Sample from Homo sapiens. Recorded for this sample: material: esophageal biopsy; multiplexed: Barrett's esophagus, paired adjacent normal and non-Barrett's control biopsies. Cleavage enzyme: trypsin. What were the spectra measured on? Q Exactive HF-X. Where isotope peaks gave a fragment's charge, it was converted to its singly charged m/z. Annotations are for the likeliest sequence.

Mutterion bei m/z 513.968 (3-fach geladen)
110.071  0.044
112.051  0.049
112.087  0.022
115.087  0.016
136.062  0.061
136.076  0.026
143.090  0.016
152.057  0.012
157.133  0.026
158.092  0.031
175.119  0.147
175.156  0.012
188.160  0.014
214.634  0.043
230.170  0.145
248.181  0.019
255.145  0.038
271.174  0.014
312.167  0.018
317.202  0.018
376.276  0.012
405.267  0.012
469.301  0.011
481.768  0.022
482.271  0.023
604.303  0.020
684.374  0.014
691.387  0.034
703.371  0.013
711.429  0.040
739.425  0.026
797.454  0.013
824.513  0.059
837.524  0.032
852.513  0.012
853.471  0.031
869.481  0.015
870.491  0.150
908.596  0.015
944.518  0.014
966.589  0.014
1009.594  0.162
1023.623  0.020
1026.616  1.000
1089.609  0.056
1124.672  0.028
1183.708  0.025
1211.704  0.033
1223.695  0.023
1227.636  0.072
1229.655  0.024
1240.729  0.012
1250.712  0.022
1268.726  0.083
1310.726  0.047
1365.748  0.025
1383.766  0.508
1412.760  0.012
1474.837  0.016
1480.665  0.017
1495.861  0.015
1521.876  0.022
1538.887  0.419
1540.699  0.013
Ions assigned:
112.087 → imm(R-NH3)
136.076 → imm(Y)
158.092 → y1-NH3
175.119 → y1
230.170 → tag ion
255.145 → y2-NH3
312.167 → y3-NH3
317.202 → b1
604.303 → y6
703.371 → y7
837.524 → b3
1023.623 → b5
1124.672 → b6
1183.708 → a7
1211.704 → b7
1223.695 → y9
1240.729 → a8
1250.712 → b8-H2O
1268.726 → b8
Leading candidate: (tmt)-SYK(tmt)VSTSGPR
ID confidence: 90%
Other contenders: nothing close
Monoisotopic mass: 1538.8822 Da | Matched intensity: 19% | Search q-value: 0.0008 | From protein: Keratin, type II cytoskeletal 8 (KRT8, P05787) | Position in protein: 9-18 | Measured neutral mass: 1538.882 Da